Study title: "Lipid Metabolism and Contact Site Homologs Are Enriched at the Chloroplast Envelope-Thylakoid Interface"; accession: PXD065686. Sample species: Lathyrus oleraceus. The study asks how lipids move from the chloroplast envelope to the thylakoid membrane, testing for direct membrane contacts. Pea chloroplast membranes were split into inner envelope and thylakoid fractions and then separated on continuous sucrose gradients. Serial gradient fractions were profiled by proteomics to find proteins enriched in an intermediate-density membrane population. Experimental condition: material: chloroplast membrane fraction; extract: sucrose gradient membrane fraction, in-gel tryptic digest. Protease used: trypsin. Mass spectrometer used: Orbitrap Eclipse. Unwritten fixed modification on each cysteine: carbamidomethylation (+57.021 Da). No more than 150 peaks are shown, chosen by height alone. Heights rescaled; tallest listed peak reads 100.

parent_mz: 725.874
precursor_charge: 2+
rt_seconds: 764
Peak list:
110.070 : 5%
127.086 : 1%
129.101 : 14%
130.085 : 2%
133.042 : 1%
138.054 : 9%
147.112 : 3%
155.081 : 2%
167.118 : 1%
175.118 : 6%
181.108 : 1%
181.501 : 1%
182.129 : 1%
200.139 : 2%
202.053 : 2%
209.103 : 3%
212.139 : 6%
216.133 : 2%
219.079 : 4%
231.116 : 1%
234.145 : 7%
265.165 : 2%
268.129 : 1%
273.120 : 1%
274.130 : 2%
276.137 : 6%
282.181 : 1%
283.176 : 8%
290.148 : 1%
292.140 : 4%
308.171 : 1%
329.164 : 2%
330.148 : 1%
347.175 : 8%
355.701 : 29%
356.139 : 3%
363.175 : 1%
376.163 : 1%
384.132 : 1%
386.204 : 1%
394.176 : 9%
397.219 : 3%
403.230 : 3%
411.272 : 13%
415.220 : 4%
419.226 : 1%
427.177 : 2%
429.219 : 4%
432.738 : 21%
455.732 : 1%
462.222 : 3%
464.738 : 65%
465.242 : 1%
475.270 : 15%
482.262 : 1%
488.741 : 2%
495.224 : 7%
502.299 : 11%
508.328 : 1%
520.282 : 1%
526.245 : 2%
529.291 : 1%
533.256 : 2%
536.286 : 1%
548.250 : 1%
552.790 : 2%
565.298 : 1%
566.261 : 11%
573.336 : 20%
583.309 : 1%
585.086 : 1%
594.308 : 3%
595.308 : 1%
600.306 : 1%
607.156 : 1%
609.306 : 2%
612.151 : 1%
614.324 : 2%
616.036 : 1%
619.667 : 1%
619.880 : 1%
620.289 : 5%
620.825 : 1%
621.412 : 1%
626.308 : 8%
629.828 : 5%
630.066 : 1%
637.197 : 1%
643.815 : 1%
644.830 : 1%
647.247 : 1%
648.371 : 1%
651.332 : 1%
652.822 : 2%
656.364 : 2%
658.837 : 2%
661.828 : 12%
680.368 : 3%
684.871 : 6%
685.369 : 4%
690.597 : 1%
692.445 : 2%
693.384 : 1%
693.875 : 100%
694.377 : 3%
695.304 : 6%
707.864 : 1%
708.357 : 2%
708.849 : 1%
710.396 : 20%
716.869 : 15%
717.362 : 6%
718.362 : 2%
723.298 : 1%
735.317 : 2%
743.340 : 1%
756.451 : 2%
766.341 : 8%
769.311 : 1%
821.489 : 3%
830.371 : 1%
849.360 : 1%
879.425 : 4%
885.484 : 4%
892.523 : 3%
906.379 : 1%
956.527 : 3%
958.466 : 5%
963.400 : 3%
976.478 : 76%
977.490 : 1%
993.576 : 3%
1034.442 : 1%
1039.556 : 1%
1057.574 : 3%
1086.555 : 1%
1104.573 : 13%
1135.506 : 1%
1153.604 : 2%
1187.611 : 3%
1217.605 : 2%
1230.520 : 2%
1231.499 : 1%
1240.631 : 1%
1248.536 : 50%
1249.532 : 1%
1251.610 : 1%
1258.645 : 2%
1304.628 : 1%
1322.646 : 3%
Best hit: KAM[+15.9949]KPLAEATCSK
Certainty: 99%
PTMs: oxidation on M3
Theoretical neutral mass: 1449.7320 Da
Share of listed intensity explained: 53%
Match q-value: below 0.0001
Protein: AB hydrolase-1 domain-containing protein (KIW84_052192, A0A9D4WPN5)
Protein positions: 140-152
Neutral mass: 1449.733 Da
Order taken from the database: none
Fragment ions:
129.101  y1-H2O+
130.085  y1-NH3+
133.042  immonium C(cam)
147.112  y1+
182.129  b2-H2O+
200.139  b2+
216.133  y2-H2O+
234.145  y2+
282.181  internal PLA
283.176  b3-CH4SO+
329.164  b3-H2O+
330.148  b3-NH3+
347.175  b3+
376.163  y3-H2O+
394.176  y3+
411.272  b4-CH4SO+
475.270  b4+
482.262  internal PLAEA
488.741  y9++
495.224  y4+
508.328  b5-CH4SO+
520.282  b10-H2O++
529.291  b10++
548.250  y5-H2O+
552.790  y10++
566.261  y5+
583.309  internal PLAEAT
594.308  y11-CH4SO++
600.306  b11-H2O++
609.306  b11++
621.412  b6-CH4SO+
626.308  y11++
629.828  y12-CH4SO++
643.815  b12-H2O++
652.822  b12++
661.828  y12++
692.445  b7-CH4SO+
693.875  precursor-CH4SO++
694.377  precursor-CH4SO++ M+1
695.304  y6+
716.869  precursor-H2O++
717.362  precursor-NH3++
756.451  b7+
766.341  y7+
821.489  b8-CH4SO+
879.425  y8+
885.484  b8+
892.523  b9-CH4SO+
956.527  b9+
958.466  y9-H2O+
976.478  y9+
977.490  y9+ M+1
993.576  b10-CH4SO+
1039.556  b10-H2O+
1057.574  b10+
1086.555  y10-H2O+
1104.573  y10+
1153.604  b11-CH4SO+
1187.611  y11-CH4SO+
1217.605  b11+
1240.631  b12-CH4SO+
1251.610  y11+
1258.645  y12-CH4SO+
1304.628  b12+
1322.646  y12+